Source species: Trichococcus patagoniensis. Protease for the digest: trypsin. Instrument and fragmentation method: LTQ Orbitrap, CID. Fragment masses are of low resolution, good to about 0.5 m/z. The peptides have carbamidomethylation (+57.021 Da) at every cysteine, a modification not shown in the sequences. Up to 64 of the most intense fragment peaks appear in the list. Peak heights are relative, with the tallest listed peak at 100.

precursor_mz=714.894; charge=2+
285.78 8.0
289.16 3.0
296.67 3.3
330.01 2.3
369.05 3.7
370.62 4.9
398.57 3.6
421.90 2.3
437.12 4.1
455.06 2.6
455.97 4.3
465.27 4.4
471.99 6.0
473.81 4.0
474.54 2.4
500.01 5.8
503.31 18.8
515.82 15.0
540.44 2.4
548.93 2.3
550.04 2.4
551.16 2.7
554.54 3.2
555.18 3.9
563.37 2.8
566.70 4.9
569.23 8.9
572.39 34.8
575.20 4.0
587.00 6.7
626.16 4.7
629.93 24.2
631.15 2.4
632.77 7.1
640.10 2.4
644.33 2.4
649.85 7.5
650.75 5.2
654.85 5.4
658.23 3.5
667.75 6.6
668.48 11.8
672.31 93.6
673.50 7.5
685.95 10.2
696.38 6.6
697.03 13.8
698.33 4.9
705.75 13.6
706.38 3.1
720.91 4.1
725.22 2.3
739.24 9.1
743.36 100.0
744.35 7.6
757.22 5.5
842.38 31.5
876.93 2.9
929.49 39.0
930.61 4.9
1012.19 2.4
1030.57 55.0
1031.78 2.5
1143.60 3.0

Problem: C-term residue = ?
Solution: Arginine, R.

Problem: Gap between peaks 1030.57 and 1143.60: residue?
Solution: They sit 113.03 apart, and that matches leucine or isoleucine (L/I) (residue mass 113.08).

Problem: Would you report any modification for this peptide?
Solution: No, none to report.

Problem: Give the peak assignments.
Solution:
y_3 +GGR	289.16
y_6 +TGK	575.20
y_7 +P	672.31
y_8 +A	743.36
y_9 +V	842.38
y_10 +S	929.49
y_11 +T	1030.57
y_11++	515.82
y_12 +I	1143.60
y_12++	572.39
y_13++ +D	629.93
b_8	757.22
y_8-H2O	725.22
b_6-H2O	569.23
b_7-H2O	668.48
b_8-H2O	739.24
prec-H2O++	705.75
y_7 isotope	673.50
y_8 isotope	744.35
y_10 isotope	930.61

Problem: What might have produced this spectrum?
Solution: GIDITSVAPTGKGGR [confident, 99%]

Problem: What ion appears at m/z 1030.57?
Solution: The peak at m/z 1030.57 belongs to y_11, i.e. the last 11 residues (TSVAPTGKGGR), charge 1+.